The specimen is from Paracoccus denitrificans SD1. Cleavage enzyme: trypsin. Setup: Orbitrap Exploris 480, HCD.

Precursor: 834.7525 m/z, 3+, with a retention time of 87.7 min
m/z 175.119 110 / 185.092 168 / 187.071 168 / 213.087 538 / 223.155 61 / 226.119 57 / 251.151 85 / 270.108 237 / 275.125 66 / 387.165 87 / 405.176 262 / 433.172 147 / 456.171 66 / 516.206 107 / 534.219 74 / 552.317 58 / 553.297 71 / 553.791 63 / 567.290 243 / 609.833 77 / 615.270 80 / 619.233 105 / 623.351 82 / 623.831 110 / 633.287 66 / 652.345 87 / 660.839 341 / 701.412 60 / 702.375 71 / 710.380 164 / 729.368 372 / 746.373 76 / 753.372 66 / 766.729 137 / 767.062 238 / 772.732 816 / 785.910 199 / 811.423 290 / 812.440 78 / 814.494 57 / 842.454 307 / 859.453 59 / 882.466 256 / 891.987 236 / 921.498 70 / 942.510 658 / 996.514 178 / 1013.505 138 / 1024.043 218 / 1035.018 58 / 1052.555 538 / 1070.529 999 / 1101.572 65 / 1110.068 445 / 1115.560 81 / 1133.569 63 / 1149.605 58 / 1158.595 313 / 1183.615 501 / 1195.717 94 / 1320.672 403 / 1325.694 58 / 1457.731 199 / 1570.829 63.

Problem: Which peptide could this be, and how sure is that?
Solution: ADPDGYTVLLHHIGMATSATLYR
Assignment confidence: 0.99
Competing matches: -

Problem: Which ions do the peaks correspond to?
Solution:
y10	1070.529
y21 3+	772.732
y17 2+	942.510
int. DP	213.087
y19 2+	1052.555
y11	1183.615
y20 2+	1110.068
y12	1320.672
y13 2+	729.368
y12 2+	660.839
y21 2+	1158.595
y15 2+	842.454
y7	811.423
y8	882.466
int. PDG	270.108
y16 2+	891.987
y18 2+	1024.043
y13	1457.731
y14 2+	785.910
b2	187.071
int. DP-CO	185.092
y6	710.380
int. PDGY	433.172
y9	1013.505
y1	175.119
b6	619.233
int. LH	251.151
y5	623.351
int. PDGYT	534.219
b5	456.171
int. HH	275.125
int. PDGYTV	633.287
int. LH-CO	223.155
y4	552.317